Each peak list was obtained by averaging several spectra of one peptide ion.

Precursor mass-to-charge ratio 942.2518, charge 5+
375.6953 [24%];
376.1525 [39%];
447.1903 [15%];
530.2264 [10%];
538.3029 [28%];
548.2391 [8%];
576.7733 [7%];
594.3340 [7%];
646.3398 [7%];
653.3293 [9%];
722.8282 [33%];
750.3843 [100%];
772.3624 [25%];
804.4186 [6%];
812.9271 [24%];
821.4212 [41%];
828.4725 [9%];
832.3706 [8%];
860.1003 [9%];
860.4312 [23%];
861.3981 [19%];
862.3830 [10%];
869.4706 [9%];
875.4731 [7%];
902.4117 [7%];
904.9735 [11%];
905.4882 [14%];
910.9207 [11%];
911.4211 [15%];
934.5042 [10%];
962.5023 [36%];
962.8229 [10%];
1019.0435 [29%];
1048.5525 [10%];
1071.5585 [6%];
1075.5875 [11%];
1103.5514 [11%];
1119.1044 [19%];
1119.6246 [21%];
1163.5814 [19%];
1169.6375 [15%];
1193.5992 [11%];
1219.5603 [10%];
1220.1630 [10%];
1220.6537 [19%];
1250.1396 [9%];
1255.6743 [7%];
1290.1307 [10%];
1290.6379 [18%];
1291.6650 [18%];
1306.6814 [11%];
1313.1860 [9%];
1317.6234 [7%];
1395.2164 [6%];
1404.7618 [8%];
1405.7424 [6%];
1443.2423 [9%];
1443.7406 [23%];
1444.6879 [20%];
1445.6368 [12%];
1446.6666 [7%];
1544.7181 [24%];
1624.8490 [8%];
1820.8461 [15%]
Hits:
  YN(+0.98)PEVDTAPHSAFYEVPYDATTSLLDALGYIKDN(+0.98)LAPDLSYR, 0.90
Modifications: deamidation on N2 and deamidation on N34
Calculated mass: 4706.2228 Da
Bonds covered: 11 of 41
Annotated peaks: y6^2+ 375.6953, b3 376.1525, int(PYDA) 447.1903, y4 538.3029, int(PYDAT) 548.2391, y5 653.3293, y6 750.3843, y7 821.4212, b16-H2O^2+ 902.4117, y16^2+ 905.4882, b16^2+ 911.4211, y8 934.5042, y26^3+ 962.8229, y22^2+ 1220.6537, y25^2+ 1395.2164, y12 1405.7424, y26^2+ 1443.7406, y39^3+ 1444.6879, b33-H2O^2+ 1820.8461

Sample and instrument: The sample is from Escherichia coli. Fragmentation type: HCD.